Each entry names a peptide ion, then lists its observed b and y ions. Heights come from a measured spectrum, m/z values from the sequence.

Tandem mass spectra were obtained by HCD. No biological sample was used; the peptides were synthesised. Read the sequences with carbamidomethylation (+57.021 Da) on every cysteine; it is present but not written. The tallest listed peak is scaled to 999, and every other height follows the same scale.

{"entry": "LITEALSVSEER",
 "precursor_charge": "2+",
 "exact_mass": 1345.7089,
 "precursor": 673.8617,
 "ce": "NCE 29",
 "peak_mz": [1120.548,706.337,890.458,819.421,227.175,520.236,1019.500,619.305,528.303,328.223,304.162,457.266,175.119,433.204,560.778,1233.632],
 "ab": [999,599,450,430,280,260,220,200,130,90,60,50,40,20,20,20],
 "label": ["y10","y6","y8","y7","b2","y4","y9","y5","b5","b3","y2","b4","y1","y3","y10²⁺","y11"]}

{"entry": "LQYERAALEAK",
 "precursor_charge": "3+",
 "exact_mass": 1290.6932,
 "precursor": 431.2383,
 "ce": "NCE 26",
 "peak_mz": [525.783,589.812,218.150,242.150,147.113,444.251,347.193,379.730,460.277,832.431],
 "ab": [999,500,200,140,70,50,20,20,20,20],
 "label": ["y9²⁺","y10²⁺","y2","b2","y1","y8²⁺","y3","y7²⁺","y4","b7"]}

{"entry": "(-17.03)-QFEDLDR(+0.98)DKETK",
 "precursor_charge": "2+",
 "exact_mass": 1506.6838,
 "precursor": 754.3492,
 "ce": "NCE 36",
 "peak_mz": [248.160,503.177,620.325,147.113,259.108,505.298,388.150,892.437,377.203,616.261,503.264,1120.548],
 "ab": [999,969,919,719,639,589,529,270,200,90,70,60],
 "label": ["y2","b4","y5","y1","b2","y4","b3","y7","y3","b5","y8²⁺","y9"]}